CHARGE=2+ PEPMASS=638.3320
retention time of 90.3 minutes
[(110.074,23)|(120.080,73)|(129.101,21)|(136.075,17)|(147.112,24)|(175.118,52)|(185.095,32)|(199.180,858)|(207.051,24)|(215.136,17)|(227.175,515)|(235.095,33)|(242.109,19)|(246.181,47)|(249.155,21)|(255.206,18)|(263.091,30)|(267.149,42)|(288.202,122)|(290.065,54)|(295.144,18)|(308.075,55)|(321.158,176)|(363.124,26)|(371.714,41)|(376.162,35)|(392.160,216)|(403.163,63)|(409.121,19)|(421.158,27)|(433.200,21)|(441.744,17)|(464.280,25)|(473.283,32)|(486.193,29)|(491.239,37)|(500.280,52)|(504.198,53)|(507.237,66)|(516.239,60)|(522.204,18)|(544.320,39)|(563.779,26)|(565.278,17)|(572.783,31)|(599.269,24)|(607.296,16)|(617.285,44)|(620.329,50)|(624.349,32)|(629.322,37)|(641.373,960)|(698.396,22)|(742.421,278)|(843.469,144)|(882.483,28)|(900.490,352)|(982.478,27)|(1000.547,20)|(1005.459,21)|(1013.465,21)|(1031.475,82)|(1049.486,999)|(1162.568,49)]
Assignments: y1 +R = 175.12 | y2 +I = 288.20 | y4 +AN = 473.28 | y5 +A = 544.32 | y6 +P = 641.37 | y7 +T = 742.42 | y7 2+ = 371.71 | y8 +T = 843.47 | y9 +G = 900.49 | y10 +C(mmts) = 1049.49 | y11 +L = 1162.57 | b2 +LL = 227.18 | y6-NH3 = 624.35 | y9-H2O = 882.48 | y9-H2O 2+ = 441.74 | y10-H2O = 1031.48 | y11-H2O 2+ = 572.78 | a2 = 199.18 | prec-H2O 2+ = 629.32 | int(LC(mmts)-CO) = 235.10 | int(LC(mmts)) = 263.09 | int(C(mmts)GT-H2O) = 290.07 | int(C(mmts)GT) = 308.08 | int(C(mmts)GTT) = 409.12 | int(LC(mmts)GT) = 421.16
Proposed peptides:
- LLC(mmts)GTTPAANIR [0.99]
PTMs: methylthio (MMTS) blocking on C3; Error: +1.5 ppm; Matched intensity: 76%; Protein: Transthyretin-like family protein (HPBE_LOCUS16577, A0A183G4U9); Position in protein: 28-39; Organism: Heligmosomoides polygyrus; Measured neutral mass: 1274.649 Da; Stretches of unproven order: A9-N10

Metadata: The specimen is from Heligmosomoides polygyrus bakeri. Recorded for this sample: material: excretory-secretory products; time: L4 stage (6 days post infection). The enzyme used for digestion was trypsin. Data acquired on LTQ Orbitrap Elite.